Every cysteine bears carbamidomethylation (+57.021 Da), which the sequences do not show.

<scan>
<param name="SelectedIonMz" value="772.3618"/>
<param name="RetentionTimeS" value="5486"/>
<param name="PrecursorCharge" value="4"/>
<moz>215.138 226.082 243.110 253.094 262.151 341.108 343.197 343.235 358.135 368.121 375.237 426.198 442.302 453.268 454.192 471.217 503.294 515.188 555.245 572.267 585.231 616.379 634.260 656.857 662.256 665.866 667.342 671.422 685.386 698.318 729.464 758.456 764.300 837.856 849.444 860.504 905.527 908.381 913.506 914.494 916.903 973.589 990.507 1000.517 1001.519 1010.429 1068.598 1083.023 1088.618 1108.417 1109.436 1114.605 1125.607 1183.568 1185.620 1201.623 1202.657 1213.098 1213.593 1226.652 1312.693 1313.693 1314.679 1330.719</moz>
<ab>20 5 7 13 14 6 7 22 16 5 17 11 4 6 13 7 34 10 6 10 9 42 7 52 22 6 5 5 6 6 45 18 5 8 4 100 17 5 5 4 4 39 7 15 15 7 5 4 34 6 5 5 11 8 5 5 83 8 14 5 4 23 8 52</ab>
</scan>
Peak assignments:
253.094  b2
368.121  b3
453.268  y8^2
515.188  b4
634.260  a5
662.256  b5
671.422  y6
758.456  y7
837.856  b14^2
905.527  y8
1068.598  y9
1083.023  y19^2
1108.417  b9
1125.607  y10
1213.098  y21^2
1213.593  y21^2 13C
1226.652  y11
Shortlist:
1. HDDFFPYADGPHQFWTGYFSSRPALK	90%
PTMs: none
Precursor mass error: +1.1 ppm
Bonds covered: 13 of 25
Protein match: Lysosomal alpha-mannosidase (MAN2B1, O00754)
Observed mass: 3085.418 Da
Residues the ladder does not order: H1-D2, P6-Y7, A8-D9, G10-F14, S21-K26
Probable co-eluting peptide: TIQNDIMLLQLSR (2+, m/z 772.93): b2 215.138, y2 262.151, b3 343.197, y3 375.237, y4 503.294, b5 572.267, y5 616.379, y6 729.464, y7 860.504, y8 973.589, y9 1088.618, y10 1202.657, y11 1330.719

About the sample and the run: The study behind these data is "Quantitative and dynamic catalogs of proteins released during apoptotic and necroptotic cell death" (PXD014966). Derived from Homo sapiens. Sample details: time: 3 h; method: label-free. Digest: trypsin. Spectra were acquired by HCD fragmentation.